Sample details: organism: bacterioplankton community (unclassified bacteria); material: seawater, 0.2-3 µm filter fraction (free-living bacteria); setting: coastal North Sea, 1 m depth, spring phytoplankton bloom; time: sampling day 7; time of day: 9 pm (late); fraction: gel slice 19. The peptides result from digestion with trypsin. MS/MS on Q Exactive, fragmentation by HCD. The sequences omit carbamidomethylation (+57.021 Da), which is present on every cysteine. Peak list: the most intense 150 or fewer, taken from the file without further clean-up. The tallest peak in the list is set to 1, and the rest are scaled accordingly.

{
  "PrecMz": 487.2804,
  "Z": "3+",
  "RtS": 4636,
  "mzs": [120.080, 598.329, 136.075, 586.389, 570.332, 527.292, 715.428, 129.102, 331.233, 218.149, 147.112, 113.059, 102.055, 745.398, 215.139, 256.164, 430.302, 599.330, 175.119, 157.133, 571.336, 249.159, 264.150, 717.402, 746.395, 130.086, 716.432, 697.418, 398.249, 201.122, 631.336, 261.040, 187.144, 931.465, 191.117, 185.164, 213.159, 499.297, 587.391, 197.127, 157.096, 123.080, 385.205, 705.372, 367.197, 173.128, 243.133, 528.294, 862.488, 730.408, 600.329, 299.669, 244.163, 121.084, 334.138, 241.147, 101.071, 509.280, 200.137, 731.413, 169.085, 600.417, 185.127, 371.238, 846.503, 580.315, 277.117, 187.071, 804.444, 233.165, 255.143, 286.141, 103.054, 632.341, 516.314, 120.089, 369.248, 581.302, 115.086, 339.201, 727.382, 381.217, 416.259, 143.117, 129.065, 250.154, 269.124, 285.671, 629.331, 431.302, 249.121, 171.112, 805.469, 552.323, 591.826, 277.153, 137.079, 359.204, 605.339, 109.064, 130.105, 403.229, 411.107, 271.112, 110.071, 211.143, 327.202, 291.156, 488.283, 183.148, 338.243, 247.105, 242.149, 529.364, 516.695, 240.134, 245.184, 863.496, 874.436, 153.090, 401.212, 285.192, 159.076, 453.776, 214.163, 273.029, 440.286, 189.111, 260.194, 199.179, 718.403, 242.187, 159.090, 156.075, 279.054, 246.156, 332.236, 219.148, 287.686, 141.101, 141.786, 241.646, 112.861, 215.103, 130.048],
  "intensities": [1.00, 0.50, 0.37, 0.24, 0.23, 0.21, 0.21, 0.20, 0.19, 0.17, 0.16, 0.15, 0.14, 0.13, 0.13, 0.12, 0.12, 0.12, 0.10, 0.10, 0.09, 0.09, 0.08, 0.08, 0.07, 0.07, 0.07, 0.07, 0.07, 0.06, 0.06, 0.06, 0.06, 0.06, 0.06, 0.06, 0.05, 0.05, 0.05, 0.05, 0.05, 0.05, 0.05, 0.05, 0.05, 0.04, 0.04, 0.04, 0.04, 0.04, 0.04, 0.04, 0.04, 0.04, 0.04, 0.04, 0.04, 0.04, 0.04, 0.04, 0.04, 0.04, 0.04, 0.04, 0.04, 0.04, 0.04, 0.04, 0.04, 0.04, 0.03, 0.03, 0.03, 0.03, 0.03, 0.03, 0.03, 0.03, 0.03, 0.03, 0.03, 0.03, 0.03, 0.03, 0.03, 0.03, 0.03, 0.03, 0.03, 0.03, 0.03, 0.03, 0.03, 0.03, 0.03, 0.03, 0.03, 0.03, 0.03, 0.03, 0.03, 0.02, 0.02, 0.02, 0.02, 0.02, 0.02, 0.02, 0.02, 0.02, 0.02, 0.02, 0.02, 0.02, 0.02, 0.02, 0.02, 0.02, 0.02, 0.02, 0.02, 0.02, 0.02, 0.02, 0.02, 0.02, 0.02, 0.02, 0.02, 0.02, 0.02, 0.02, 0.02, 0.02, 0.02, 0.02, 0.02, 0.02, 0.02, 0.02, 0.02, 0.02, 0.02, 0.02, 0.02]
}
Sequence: ERLQAFEGVVIAK
How sure: confident, 99%
Other contenders: none
PTMs: none | Error: -0.1 ppm | Matched intensity: 66% | Stretches of unproven order: E1-Q4
Marked peaks:
120.080 → F immonium
598.329 → b5+
586.389 → y6+
570.332 → a5+
527.292 → b4+
715.428 → y7+
129.102 → y1-H2O+
331.233 → y3+
218.149 → y2+
147.112 → y1+
102.055 → a1+
745.398 → b6+
256.164 → internal GVV
430.302 → y4+
599.330 → b5+ isotope
157.133 → internal IA-CO
571.336 → a5+ isotope
264.150 → b4++
717.402 → a6+
746.395 → b6+ isotope
130.086 → y1-NH3+
716.432 → y7+ isotope
697.418 → y7-H2O+
398.249 → internal RLQ
201.122 → y2-NH3+
931.465 → b8+
191.117 → b3-H2O++
185.164 → internal VI-CO
213.159 → internal VI
499.297 → a4+
587.391 → y6+ isotope
157.096 → internal GV
385.205 → internal EGVV
528.294 → b4+ isotope
600.329 → b5+ 2nd isotope
299.669 → b5++
121.084 → F immonium isotope
334.138 → internal FEG
101.071 → Q immonium
509.280 → b4-H2O+
200.137 → y2-H2O+
185.127 → internal IA
371.238 → a3+
580.315 → b5-H2O+
277.117 → internal FE
187.071 → internal EG
255.143 → b4-H2O++
286.141 → internal EGV
369.248 → internal GVVI
581.302 → b5-NH3+
727.382 → b6-H2O+
269.124 → b2-NH3+
431.302 → y4+ isotope
249.121 → internal FE-CO
130.105 → y1-H2O+ isotope
291.156 → b5-NH3++
242.149 → internal LQ
529.364 → y5+
874.436 → b7+
159.076 → internal EG-CO
718.403 → a6+ isotope
332.236 → y3+ isotope